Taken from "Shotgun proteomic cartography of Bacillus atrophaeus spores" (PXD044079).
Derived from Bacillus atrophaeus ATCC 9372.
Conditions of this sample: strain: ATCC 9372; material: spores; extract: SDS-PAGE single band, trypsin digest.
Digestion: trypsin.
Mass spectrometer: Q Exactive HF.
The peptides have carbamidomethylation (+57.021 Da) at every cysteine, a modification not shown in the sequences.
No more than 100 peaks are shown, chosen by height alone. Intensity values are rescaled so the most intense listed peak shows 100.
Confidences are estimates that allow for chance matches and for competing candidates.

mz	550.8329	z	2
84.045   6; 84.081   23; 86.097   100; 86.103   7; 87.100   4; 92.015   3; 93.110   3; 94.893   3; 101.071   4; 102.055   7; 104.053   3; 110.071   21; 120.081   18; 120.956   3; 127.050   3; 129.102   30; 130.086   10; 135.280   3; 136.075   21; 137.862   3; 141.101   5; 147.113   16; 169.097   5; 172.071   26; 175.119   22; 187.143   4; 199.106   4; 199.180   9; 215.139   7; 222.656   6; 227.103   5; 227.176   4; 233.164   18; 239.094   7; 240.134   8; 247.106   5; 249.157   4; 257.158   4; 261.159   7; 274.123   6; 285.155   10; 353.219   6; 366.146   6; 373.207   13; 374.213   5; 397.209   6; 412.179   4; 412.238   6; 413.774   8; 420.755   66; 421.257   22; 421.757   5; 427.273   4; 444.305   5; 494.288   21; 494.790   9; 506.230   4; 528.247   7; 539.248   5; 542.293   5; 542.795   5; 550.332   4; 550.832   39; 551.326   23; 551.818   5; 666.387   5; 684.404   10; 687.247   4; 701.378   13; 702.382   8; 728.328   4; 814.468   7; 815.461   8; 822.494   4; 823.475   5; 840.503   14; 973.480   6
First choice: IFPAIDIRR, 95%
Molecular formula: C51H85N15O12; Monoisotopic mass: 1099.6502 Da; Precursor mass error: +0.9 ppm; Share of listed intensity explained: 47%; Backbone bonds with an ion: 4 of 8; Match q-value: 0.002; Taxon: Bacillus atrophaeus; Measured neutral mass: 1099.651 Da
Marked peaks: [(175.119, "y1"), (444.305, "y3"), (840.503, "y7"), (420.755, "y7²⁺"), (494.288, "y8²⁺"), (261.159, "b2"), (427.273, "y3-NH3"), (822.494, "y7-H2O"), (823.475, "y7-NH3"), (412.238, "y7-NH3²⁺"), (233.164, "a2"), (550.832, "precursor²⁺"), (141.101, "int(PA-CO)"), (169.097, "int(PA)"), (397.209, "int(PAID)"), (666.387, "int(PAIDIR)"), (86.097, "L/I immonium"), (120.081, "F immonium"), (87.100, "L/I immonium M+1"), (421.257, "y7²⁺ M+1"), (421.757, "y7²⁺ M+2"), (494.790, "y8²⁺ M+1")]